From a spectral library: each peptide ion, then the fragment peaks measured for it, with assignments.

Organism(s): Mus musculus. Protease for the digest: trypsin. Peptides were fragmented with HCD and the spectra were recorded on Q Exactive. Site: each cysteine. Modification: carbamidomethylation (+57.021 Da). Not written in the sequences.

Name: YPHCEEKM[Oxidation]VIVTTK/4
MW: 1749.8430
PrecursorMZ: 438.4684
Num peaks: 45
130.086 27 y1-17
133.043 10 imm. C(cam)
136.076 100 imm. Y
147.044 9
147.113 58 y1
173.129 9 int VT-28
182.092 8
201.125 12 int VT
204.134 19
217.175 9
230.150 19 y2-18
235.120 20 int PH
248.161 46 y2
284.159 12
305.182 9
327.214 15
349.208 46 y3
388.173 13
406.029 9
412.743 11
429.251 9
429.750 9
430.265 13 y4-18
440.633 10
448.278 71 y4
457.585 9
476.250 18
492.760 11
500.224 18
508.604 26
519.276 13
524.192 11 int PHCE
529.936 23 y13^3+
530.598 12
543.339 14
564.253 11
581.756 21
595.756 22 b9^2+
644.392 11
660.419 13
672.385 13
684.277 14
729.406 16
747.427 16
944.393 27 b7
Est. probability: 99%

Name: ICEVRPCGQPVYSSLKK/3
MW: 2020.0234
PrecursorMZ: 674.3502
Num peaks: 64
130.086 6 y1-17
131.118 24
136.076 11 imm. Y
147.113 10 y1
157.133 6
169.133 14 int PV-28
173.128 5
197.129 11 int PV
229.130 22
246.127 15 a2
257.096 12
274.122 30 b2
275.209 12 y2
290.080 7 int CE
312.154 7
334.176 17
360.191 4 int PVY
388.292 6 y3
403.165 9 b3
419.265 5
430.180 4
438.694 5
461.274 35 y8^2+
475.323 5 y4
480.213 4
494.212 8
495.237 10
536.757 4
542.741 6
545.252 5 int CEVR
550.751 13 b9^2+
562.358 13 y5
599.278 7 b10^2+
629.330 5
636.657 4 y16^3+
658.339 7 b5
698.342 6
699.335 5
716.351 4
725.420 42 y6
760.406 8 y13^2+
760.909 10 y13^2+ 13C
775.434 5
799.390 8
801.428 4 y14-17^2+
801.930 5 y14-17^2+ 13C
809.942 30 y14^2+
824.491 11 y7
827.384 13
865.458 8 y15-18^2+
865.959 9 y15-18^2+ 13C
866.456 12 y15-18^2+ 13C2
874.463 71 y15^2+
890.930 4
921.540 70 y8
945.968 20 y16-17^2+
954.478 100 y16^2+
959.425 5
972.438 6 b8
987.412 19
1072.503 10 a9
1100.501 42 b9
1473.729 6
1634.766 4
Est. probability: 99%

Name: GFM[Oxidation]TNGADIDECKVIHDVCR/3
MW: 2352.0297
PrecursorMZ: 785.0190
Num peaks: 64
175.119 11 y1
177.102 64 a2
185.092 7
205.098 29 b2
223.156 10 int IH-28
231.079 9 int M[Oxidation]T-18
244.129 7
249.090 18 int M[Oxidation]T
251.149 12 int IH
288.132 8 b3-64
289.134 9 int CK
335.151 7 y2
344.156 10 int TNGA
352.132 21 b3
372.189 8
434.219 27 y3
549.245 21 y4
593.796 19 y9^2+
644.359 14
656.964 9
658.317 18 y10^2+
658.815 18 y10^2+ 13C
686.301 58 y5
689.991 15
711.319 16
715.832 15 y11^2+
716.327 24 y11^2+ 13C
717.663 13
752.347 12
758.016 14
764.356 13
772.371 19 y12^2+
772.876 28 y12^2+ 13C
776.851 9
799.389 49 y6
829.889 31 y13^2+
830.391 40 y13^2+ 13C
831.382 7
865.405 11 y14^2+
865.908 34
893.919 41 y15^2+
894.418 100
898.462 32 y7
933.418 8
942.928 16
950.940 32 y16^2+
951.440 74
984.450 10
992.954 22 y17-17^2+
1001.462 36 y17^2+
1001.961 96
1006.957 11
1026.589 8
1043.488 15
1053.501 9
1066.470 11 y18-17^2+
1075.484 17
1186.573 10 y9
1187.574 10 y9 13C
1199.604 11
1315.624 7 y10
1316.626 14
1430.641 13 y11
1973.620 7
Est. probability: 99%

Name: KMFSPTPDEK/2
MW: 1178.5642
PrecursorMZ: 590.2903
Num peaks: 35
130.086 19 y1-17
136.075 12
146.558 12
147.113 41 y1
159.076 20
211.228 15
215.121 23
231.150 15
258.145 61 y2-18
264.554 16
275.171 20
276.156 47 y2
389.202 18 b3-18
476.229 15 b4-18
488.236 85 y4
494.243 20 b4
527.241 15
571.781 16
573.280 16
581.281 27 precursor-18^2+
584.270 17
630.294 16
668.340 16
675.364 17
676.374 25
686.336 90 y6
773.369 49 y7
776.422 18
777.416 43
904.426 51 b8
920.443 100 y8
921.433 27
1051.479 69 y9
1052.465 21
1077.515 21
Est. probability: 99%